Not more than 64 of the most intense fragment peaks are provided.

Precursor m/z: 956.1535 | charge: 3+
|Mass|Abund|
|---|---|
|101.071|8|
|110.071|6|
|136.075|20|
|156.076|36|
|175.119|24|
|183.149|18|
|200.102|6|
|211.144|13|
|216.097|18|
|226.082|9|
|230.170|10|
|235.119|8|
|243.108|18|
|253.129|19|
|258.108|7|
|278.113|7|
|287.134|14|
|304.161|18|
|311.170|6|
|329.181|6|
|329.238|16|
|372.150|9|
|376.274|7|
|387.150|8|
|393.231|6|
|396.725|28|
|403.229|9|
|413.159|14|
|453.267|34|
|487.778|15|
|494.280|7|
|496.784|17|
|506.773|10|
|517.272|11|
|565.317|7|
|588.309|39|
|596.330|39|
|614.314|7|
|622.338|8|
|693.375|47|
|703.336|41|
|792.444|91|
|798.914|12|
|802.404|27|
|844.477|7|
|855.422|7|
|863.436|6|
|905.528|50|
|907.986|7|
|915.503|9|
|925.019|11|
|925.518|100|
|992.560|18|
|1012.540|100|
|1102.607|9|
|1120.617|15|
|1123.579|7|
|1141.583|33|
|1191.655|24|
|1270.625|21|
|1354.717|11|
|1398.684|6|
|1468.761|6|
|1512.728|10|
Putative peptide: (+229.16)-YTAGAVLSQAYNQEEPIVDANVER
Assignment confidence: 99%
Precursor error: +1.4 ppm
Explained intensity: 67%
Protein match: Adenine DNA glycosylase (mutY, A0ABX6NHL4)
Order not fixed by the main ion series: P16-I17
Fragment annotation: 101.071 (Imm-Q); 136.075 (Imm-Y); 175.119 (y1); 183.149 (internal PI-CO); 200.102 (internal QA); 211.144 (internal PI); 216.097 (internal SQ); 230.170 (whole tag); 243.108 (internal NQ); 258.108 (internal QE); 278.113 (internal YN); 287.134 (y2-NH3); 304.161 (y2); 311.170 (internal LSQ-H2O); 329.181 (internal LSQ); 372.150 (internal NQE); 387.150 (internal QEE); 393.231 (b1); 403.229 (y3); 494.280 (b2); 506.773 (y9++); 517.272 (y4); 565.317 (b3); 588.309 (y5); 622.338 (b4); 693.375 (b5); 703.336 (y6); 792.444 (b6); 802.404 (y7); 905.528 (b7); 992.560 (b8); 1012.540 (y9); 1102.607 (b9-H2O); 1120.617 (b9); 1123.579 (y10-H2O); 1141.583 (y10); 1191.655 (b10); 1270.625 (y11); 1354.717 (b11); 1398.684 (y12); 1468.761 (b12); 1512.728 (y13)

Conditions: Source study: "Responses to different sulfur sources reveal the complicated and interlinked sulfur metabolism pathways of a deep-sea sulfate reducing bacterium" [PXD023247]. The sample derives from Oceanidesulfovibrio marinus. Recorded for this sample: run type: fraction series; strain: CS1; material: cells. For digestion, trypsin was used. Fragmentation by HCD; spectra measured on Q Exactive Plus.